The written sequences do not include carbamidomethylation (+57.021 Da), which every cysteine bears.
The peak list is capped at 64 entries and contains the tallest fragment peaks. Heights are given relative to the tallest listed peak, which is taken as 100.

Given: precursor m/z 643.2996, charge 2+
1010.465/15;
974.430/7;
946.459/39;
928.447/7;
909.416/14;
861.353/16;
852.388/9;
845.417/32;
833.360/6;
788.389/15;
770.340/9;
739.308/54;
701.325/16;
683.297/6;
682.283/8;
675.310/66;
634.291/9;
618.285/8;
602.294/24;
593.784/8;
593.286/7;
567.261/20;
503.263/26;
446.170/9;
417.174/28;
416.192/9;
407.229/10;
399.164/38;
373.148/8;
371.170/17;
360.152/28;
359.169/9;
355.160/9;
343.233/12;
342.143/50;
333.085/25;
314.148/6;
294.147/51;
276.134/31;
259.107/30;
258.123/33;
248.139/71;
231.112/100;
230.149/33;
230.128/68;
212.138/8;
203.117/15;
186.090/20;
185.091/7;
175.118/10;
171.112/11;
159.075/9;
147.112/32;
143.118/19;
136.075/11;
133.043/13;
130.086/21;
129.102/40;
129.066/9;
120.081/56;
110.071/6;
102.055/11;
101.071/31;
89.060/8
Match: QFTGLGDCIM[Oxidation]K
Confidence in the match: confident
Modifications: oxidation on M10
Calculated monoisotopic mass: 1284.5842 Da
Cleavages seen: 9 of 10
Protein's organism: Mus musculus
Measured neutral mass: 1284.585 Da
Order not fixed by the main ion series: Q1-F2
Assigned peaks: 147.112 (y1 +K) | 294.147 (y2 +M[Oxidation]) | 407.229 (y3 +I) | 567.261 (y4 +C) | 682.283 (y5 +D) | 739.308 (y6 +G) | 852.388 (y7 +L) | 909.416 (y8 +G) | 1010.465 (y9 +T) | 276.134 (b2 +QF) | 129.102 (y1-H2O) | 130.086 (y1-NH3) | 230.149 (y2-CH4SO) | 343.233 (y3-CH4SO) | 503.263 (y4-CH4SO) | 618.285 (y5-CH4SO) | 675.310 (y6-CH4SO) | 788.389 (y7-CH4SO) | 845.417 (y8-CH4SO) | 946.459 (y9-CH4SO) | 258.123 (b2-H2O) | 259.107 (b2-NH3) | 359.169 (b3-H2O) | 360.152 (b3-NH3) | 416.192 (b4-H2O) | 417.174 (b4-NH3) | 701.325 (b7-H2O) | 861.353 (b8-H2O) | 974.430 (b9-H2O) | 101.071 (a1) | 248.139 (a2) | 634.291 (p-H2O++) | 143.118 (internal-GL-CO) | 159.075 (internal-TG) | 171.112 (internal-GL) | 333.085 (internal-GDC) | 446.170 (internal-LGDC) | 120.081 (immonium F) | 133.043 (immonium C(cam))

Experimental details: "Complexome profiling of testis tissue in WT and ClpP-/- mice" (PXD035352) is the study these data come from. The analysed material came from Mus musculus. Conditions of this sample: run type: fraction series; material: testis mitochondria; genotype: ClpP knockout; extract: digitonin-solubilised mitochondrial complexes, blue native gel slice. Proteolytic enzyme: trypsin. Mass spectrometer: Q Exactive. Fragmentation method: HCD.